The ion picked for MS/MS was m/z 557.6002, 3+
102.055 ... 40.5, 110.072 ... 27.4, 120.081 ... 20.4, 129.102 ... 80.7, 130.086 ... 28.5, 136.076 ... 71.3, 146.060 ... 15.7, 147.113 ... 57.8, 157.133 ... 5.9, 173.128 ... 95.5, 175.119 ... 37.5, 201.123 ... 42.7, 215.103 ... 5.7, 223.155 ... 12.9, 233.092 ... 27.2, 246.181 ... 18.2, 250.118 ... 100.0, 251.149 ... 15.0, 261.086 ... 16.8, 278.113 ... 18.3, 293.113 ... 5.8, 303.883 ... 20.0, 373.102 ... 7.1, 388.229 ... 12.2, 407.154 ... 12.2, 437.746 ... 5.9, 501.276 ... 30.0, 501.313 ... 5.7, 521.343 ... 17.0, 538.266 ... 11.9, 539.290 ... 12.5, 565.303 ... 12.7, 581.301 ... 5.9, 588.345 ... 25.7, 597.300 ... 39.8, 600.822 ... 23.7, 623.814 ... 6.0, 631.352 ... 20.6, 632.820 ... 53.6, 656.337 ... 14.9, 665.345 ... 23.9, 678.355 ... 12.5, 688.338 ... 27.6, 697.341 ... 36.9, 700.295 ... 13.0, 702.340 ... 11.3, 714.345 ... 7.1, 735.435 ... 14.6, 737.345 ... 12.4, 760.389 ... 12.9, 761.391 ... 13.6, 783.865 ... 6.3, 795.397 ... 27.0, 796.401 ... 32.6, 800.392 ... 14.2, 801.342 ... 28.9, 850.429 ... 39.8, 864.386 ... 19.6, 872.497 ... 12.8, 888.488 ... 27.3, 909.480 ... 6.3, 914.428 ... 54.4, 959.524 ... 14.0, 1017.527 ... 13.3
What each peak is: y1+ +K at 147.113, y2+ +V at 246.181, y4+ +KF at 521.343, y6+ +VD at 735.435, y7+ +H at 872.497, y8+ +S at 959.524, y10++ +SM(ox) at 597.300, y11++ +A at 632.820, y12++ +E at 697.341, b2+ +NY at 278.113, b3+ +E at 407.154, y1-H2O+ at 129.102, y1-NH3+ at 130.086, y10-CH4SO++ at 565.303, y11-CH4SO++ at 600.822, y11-H2O++ at 623.814, y12-CH4SO++ at 665.345, y12-H2O++ at 688.338, b2-NH3+ at 261.086, a2+ at 250.118, immonium E at 102.055, immonium H at 110.072, immonium F at 120.081, immonium Y at 136.076
Sequence: NYEASM(ox)SHVDKFVK 0.99
Mods: oxidation on M6
Mass error: +1.1 ppm
Intensity explained: 50%
Cleavages seen: 9 of 13
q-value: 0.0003
Source protein: Inositol polyphosphate-5-phosphatase A (INPP5A, Q14642)
Residues: 60-73
Species: Homo sapiens
Observed mass: 1669.779 Da

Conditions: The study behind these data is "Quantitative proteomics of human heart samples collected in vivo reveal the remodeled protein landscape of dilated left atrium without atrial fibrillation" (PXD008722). The sample comes from Homo sapiens. Proteolysis was carried out with trypsin. MS instrument: Q Exactive | fragmentation: HCD.